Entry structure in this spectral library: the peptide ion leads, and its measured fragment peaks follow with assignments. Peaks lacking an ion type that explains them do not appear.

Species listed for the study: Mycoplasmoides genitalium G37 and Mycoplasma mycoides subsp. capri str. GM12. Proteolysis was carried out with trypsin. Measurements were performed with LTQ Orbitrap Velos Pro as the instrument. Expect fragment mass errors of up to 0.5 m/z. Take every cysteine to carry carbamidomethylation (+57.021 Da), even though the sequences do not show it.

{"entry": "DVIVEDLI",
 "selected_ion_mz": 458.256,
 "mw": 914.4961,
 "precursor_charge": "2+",
 "msms": [[187.1,5,"a2"],[215.0,11,"b2"],[245.1,4,"y2"],[328.2,12,"b3"],[360.2,8,"y3"],[427.2,15,"b4"],[449.2,11,"precursor-H2O^2"],[471.2,7,"y4-H2O"],[489.3,11,"y4"],[556.3,9,"b5"],[570.3,6,"y5-H2O"],[588.3,16,"y5"],[671.3,15,"b6"],[683.3,9,"y6-H2O"],[701.4,26,"y6"],[756.4,4,"a7"],[784.4,100,"b7"]]}
Estimated probability: 99%

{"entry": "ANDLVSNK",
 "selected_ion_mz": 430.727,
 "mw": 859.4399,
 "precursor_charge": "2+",
 "msms": [[147.1,23,"y1"],[169.1,4,"b2-NH3"],[186.1,17,"b2"],[283.2,4,"b3-H2O"],[284.2,17,"b3-NH3"],[301.1,23,"b3"],[331.2,10,"y3-NH3"],[348.2,91,"y3"],[386.3,12,"a4 or y7-H2O^2"],[395.3,31,"y7^2"],[397.2,26,"b4-NH3"],[447.3,95,"y4"],[495.3,5,"b5-H2O"],[496.3,28,"b5-NH3"],[497.3,7,"b5-NH3 iso1"],[513.3,50,"b5"],[514.4,9,"b5 iso1"],[560.4,47,"y5"],[600.3,7,"b6"],[675.4,100,"y6"],[676.4,35,"y6 iso1"],[714.4,7,"b7"],[715.4,4,"b7 iso1"],[789.5,4,"y7"]]}
Estimated probability: 99%